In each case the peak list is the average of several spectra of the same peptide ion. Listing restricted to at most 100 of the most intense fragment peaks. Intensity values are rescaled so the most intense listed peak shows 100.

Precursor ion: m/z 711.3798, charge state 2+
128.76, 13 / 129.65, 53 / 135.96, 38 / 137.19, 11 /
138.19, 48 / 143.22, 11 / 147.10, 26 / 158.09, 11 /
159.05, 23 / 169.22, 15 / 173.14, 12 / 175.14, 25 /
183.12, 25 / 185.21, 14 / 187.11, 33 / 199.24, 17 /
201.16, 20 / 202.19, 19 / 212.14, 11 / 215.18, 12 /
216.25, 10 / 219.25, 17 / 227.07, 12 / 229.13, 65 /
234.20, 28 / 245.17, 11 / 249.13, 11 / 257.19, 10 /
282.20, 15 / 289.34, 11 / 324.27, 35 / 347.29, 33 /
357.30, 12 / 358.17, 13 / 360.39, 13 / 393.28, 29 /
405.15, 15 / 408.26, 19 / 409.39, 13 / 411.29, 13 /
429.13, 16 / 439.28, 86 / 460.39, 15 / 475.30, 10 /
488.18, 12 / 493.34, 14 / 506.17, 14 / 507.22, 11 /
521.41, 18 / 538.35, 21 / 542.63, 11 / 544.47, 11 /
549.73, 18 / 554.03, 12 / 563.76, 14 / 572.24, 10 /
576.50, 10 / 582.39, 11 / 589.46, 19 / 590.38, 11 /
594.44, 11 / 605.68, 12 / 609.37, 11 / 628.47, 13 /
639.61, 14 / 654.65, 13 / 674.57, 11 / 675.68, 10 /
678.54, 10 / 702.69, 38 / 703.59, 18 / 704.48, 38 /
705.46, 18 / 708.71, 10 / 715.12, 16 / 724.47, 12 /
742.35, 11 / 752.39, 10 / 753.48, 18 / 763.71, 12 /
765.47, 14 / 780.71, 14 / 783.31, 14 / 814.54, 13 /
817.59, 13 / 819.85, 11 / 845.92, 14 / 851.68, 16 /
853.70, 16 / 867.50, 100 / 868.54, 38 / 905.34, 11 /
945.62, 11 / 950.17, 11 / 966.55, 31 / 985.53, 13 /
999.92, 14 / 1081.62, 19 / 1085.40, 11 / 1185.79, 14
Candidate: QVLDVYDEILSK [99%]
Matched intensity: 31% | Order not shown by the fragments: Q1-L3
Annotation:
- y1, 147.10
- y2, 234.20
- y3, 347.29
- y4, 460.39
- y5, 589.46
- y6, 704.48
- y7, 867.50
- y8, 966.55
- y9, 1081.62
- b3-NH3, 324.27
- b4-NH3, 439.28
- b5-NH3, 538.35
- p-H2O^2, 702.69
- Y immonium, 135.96
- y6 isotope, 705.46
- y7 isotope, 868.54

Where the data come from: The material is from Zea mays. How were the ions fragmented? By HCD. Low-resolution MS/MS; allow 0.5 m/z on fragment masses.